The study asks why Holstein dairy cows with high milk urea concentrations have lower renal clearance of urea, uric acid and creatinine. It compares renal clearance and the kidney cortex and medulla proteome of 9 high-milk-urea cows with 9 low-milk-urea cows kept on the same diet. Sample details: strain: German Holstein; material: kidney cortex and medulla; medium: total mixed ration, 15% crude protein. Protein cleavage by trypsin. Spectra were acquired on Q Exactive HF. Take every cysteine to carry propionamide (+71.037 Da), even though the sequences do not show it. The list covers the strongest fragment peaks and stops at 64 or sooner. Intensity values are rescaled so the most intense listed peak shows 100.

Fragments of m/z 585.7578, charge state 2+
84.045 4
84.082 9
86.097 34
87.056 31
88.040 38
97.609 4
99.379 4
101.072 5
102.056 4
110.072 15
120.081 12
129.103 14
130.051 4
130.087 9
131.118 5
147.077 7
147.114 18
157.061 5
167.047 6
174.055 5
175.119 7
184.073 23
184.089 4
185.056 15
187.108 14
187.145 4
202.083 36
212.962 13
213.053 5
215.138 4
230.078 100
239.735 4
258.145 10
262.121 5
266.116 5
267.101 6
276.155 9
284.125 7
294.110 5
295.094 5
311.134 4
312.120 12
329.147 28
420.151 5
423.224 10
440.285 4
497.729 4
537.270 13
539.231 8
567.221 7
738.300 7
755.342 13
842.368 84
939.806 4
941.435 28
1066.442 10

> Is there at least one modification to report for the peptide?
Yes, specifically dioxidation on W5.

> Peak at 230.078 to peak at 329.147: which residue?
The observed gap, 99.069, agrees with the residue mass of valine (V), 99.068.

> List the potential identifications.
NDVSW[Dioxidation]NFEK (confidence 90%)

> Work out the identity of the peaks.
m/z 84.045: imm(E-H2O)
m/z 84.082: imm(K-NH3)
m/z 87.056: a1+
m/z 88.040: imm(D)
m/z 102.056: imm(E)
m/z 120.081: imm(F)
m/z 129.103: y1-H2O+
m/z 130.087: y1-NH3+
m/z 147.114: y1+
m/z 187.108: int VS
m/z 202.083: a2+
m/z 213.053: b2-NH3+
m/z 230.078: b2+
m/z 258.145: y2-H2O+
m/z 262.121: int NF
m/z 276.155: y2+
m/z 311.134: b3-H2O+
m/z 312.120: b3-NH3+
m/z 329.147: b3+
m/z 420.151: int SW[Dioxidation]N
m/z 423.224: y3+
m/z 537.270: y4+
m/z 567.221: int SW[Dioxidation]NF
m/z 755.342: y5+
m/z 842.368: y6+
m/z 941.435: y7+

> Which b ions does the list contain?
b2 and b3.

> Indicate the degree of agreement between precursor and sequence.
Error +1.8 ppm vs. calculated m/z 585.7567.

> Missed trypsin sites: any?
None.